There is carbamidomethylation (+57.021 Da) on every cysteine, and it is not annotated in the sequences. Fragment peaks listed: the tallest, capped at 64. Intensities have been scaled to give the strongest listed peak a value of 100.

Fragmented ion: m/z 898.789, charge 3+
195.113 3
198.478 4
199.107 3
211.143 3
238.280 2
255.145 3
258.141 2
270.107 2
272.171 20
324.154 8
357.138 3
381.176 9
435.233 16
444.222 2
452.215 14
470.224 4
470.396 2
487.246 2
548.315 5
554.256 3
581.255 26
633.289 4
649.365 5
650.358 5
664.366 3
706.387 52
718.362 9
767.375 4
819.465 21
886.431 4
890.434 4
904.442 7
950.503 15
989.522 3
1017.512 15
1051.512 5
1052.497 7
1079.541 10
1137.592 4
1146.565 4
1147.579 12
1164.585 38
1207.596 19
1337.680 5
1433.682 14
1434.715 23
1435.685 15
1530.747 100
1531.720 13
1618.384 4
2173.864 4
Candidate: LPDGSIYTGLFPPEGAEMLGTLYPR, 0.99
Formula: C124H188N28O37S; Calculated mass: 2693.3411 Da; Intensity explained: 78%; Bond coverage: 15 of 24; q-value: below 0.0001; Taxon: Sordaria macrospora; Observed mass: 2693.345 Da; Residues whose order the peaks leave open: L1-P2, D3-S5, I6-G9, P13-E14, G15-A16, P24-R25
Matched peaks: 195.113: int(PP), 211.143: b2, 255.145: y2-NH3, 258.141: int(GSI), 270.107: int(PDG), 272.171: y2, 324.154: int(PPE), 357.138: int(PDGS), 381.176: int(PPEG), 435.233: y3, 452.215: b5-H2O, 470.224: b5, 548.315: y4, 581.255: int(PPEGAE), 649.365: y5, 706.387: y6, 819.465: y7, 886.431: b9-H2O, 904.442: b9, 950.503: y8, 989.522: a10, 1017.512: b10, 1079.541: y9, 1146.565: b11-H2O, 1147.579: y21-H2O(2+), 1164.585: b11, 1207.596: y11, 1433.682: y13, 1530.747: y14

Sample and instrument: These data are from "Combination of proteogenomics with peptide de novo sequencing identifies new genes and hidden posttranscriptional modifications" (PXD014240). Material from Sordaria macrospora was analysed. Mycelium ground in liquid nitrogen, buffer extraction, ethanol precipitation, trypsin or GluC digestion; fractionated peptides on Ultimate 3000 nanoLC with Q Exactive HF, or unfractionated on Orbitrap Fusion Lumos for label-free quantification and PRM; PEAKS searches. Digested with trypsin.